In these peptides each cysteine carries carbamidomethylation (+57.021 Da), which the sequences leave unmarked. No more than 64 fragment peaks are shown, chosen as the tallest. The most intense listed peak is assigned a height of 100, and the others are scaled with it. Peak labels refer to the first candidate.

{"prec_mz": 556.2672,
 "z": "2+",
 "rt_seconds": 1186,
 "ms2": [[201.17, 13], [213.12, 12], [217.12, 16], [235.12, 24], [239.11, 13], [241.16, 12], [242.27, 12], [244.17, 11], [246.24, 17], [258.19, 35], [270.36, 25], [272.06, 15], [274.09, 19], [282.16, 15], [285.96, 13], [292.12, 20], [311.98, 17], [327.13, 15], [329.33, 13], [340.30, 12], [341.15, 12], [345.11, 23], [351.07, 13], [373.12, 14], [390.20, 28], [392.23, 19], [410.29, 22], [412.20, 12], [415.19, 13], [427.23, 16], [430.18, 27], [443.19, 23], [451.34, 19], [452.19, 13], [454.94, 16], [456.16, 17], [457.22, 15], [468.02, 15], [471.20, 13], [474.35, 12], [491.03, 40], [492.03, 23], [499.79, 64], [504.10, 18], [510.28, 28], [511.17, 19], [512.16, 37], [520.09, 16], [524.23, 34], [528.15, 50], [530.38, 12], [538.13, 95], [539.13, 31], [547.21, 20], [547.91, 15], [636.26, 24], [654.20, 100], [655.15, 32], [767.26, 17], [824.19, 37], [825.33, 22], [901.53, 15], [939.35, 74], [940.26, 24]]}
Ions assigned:
- 390.20: y3
- 491.03: y4
- 654.20: y5
- 767.26: y6
- 824.19: y7
- 939.35: y8
- 345.11: b4
- 373.12: y3-NH3
- 636.26: y5-H2O
- 327.13: b4-H2O
- 547.21: parent-H2O++
- 655.15: y5 isotope
- 825.33: y7 isotope
- 940.26: y8 isotope
Proposed sequence: ATDGIYTNEK
Chance of being right: 50%
Next best: ATDGLYTNEK 50%
The sequence fits with Ile and with Leu.
Measured neutral mass: 1110.520 Da

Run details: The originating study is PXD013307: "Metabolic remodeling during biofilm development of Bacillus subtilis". organism=Bacillus subtilis subsp. subtilis NCIB 3610 = ATCC 6051 = DSM 10. The sample: strain: NCIB 3610; material: pellicle biofilm cells; time: 32 h. The enzyme used for digestion was trypsin. Fragmented by HCD. Expect fragment mass errors of up to 0.5 m/z.